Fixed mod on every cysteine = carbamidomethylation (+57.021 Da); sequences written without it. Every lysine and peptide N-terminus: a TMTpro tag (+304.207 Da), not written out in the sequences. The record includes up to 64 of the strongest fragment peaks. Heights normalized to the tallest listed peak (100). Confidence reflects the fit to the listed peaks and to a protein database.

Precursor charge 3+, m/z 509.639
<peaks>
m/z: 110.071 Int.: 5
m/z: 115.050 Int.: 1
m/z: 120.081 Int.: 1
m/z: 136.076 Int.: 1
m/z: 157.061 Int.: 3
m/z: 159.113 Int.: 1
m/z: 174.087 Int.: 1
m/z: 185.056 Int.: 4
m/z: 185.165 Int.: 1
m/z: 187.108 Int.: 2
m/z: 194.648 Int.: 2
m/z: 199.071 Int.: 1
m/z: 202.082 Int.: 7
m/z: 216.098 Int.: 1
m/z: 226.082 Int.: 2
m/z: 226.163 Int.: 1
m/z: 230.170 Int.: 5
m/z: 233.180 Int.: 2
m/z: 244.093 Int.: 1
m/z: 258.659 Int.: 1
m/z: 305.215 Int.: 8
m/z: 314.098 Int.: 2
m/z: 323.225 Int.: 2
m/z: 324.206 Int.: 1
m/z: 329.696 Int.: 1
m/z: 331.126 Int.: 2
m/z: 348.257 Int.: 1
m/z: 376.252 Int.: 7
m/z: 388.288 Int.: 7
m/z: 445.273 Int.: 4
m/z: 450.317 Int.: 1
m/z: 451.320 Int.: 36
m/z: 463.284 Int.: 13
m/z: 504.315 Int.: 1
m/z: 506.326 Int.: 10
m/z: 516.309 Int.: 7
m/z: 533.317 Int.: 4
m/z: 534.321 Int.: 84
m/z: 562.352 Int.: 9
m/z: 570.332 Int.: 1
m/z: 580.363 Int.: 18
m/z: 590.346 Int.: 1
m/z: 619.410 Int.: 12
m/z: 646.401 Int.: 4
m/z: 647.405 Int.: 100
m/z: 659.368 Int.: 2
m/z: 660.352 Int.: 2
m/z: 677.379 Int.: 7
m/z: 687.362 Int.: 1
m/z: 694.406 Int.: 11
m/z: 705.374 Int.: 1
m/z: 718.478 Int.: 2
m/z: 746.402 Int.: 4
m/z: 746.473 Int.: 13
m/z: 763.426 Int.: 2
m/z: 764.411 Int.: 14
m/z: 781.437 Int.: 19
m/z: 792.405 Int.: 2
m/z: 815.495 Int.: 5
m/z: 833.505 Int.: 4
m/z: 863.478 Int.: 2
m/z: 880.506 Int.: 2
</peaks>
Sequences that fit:
1. ASALVSNEK: high, 99%
Theoretical neutral mass: 1525.8961 Da
Matched intensity: 86%
Cleavages seen: 8 of 8
Order taken from the database: none
Peak labels: 451.320 is y1, 226.163 is y1++, 580.363 is y2, 694.406 is y3, 781.437 is y4, 880.506 is y5, 376.252 is b1, 463.284 is b2, 534.321 is b3, 647.405 is b4, 746.473 is b5, 833.505 is b6, 562.352 is y2-H2O, 677.379 is y3-NH3, 763.426 is y4-H2O, 764.411 is y4-NH3, 863.478 is y5-NH3, 445.273 is b2-H2O, 516.309 is b3-H2O, 815.495 is b6-H2O, 348.257 is a1, 506.326 is a3, 619.410 is a4, 718.478 is a5, 159.113 is int VS-CO, 174.087 is int SN-CO, 187.108 is int VS, 202.082 is int SN, 216.098 is int NE-CO, 226.082 is int NE-H2O, 244.093 is int NE, 331.126 is int SNE, 305.215 is intact tag

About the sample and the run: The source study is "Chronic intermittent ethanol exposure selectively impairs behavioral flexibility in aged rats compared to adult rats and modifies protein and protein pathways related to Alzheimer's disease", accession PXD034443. Sample from Rattus norvegicus. Recorded for this sample: material: hippocampus; time: young adult (8 weeks old at start); tmt mix: ethanol gavage and water gavage rats; fraction: 5. Proteolysis was carried out with trypsin. The spectra were recorded on Q Exactive HF.